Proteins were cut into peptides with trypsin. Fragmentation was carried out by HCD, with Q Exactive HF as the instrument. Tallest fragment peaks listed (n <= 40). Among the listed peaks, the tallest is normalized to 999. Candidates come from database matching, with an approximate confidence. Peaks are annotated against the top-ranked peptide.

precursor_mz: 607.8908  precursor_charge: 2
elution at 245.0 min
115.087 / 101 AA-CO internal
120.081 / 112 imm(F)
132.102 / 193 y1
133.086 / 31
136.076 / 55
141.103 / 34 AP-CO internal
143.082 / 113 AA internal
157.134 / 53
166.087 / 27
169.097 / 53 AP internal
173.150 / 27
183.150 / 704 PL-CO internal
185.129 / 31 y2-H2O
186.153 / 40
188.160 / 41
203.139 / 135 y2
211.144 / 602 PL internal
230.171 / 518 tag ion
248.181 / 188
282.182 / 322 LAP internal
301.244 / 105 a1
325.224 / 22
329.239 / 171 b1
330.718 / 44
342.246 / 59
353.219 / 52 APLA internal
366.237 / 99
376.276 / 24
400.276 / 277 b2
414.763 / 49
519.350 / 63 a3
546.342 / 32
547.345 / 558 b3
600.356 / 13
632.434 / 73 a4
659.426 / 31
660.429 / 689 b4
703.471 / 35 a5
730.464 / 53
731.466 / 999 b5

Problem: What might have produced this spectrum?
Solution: [+229.1629]-VAFLAPLAAL
Estimated probability: 99%
Other contenders: -

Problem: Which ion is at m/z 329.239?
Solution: m/z 329.239 is identified as b1, representing the first residue (V), charge 1+.

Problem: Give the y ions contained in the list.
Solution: y1 and y2.

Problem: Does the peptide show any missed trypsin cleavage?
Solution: The peptide contains none.